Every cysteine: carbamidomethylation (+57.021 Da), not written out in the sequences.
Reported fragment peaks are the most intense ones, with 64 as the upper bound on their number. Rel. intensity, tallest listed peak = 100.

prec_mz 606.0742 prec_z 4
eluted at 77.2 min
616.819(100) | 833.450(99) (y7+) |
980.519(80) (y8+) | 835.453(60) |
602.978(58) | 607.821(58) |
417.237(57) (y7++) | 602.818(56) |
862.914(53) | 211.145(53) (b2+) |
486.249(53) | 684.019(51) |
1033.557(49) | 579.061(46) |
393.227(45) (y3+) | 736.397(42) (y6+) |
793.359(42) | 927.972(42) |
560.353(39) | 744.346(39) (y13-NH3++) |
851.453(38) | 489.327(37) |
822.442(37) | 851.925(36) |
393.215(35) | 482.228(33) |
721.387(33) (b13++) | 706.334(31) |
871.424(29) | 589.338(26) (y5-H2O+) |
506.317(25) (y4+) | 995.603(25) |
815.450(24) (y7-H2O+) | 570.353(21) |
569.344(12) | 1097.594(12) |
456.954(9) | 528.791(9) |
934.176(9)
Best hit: IPFPLLHVDTGHNFPETIAFR 0.90
PTMs: none
Calculated mass: 2420.2641 Da
Matched intensity: 33%
Bond coverage: 6 of 20
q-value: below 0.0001
Precursor neutral mass: 2420.268 Da
Order not fixed by the main ion series: I1-P2, F3-N13, E16-T17, A19-R21

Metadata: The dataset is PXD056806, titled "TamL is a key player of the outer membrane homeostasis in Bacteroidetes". Species: Flavobacterium johnsoniae. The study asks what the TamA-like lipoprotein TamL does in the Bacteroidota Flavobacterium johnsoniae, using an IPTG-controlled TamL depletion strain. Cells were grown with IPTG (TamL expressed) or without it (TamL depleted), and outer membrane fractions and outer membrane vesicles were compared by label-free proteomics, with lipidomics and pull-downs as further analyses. Recorded for this sample: medium: CYE medium. Protein cleavage by trypsin. MS instrument: timsTOF Pro.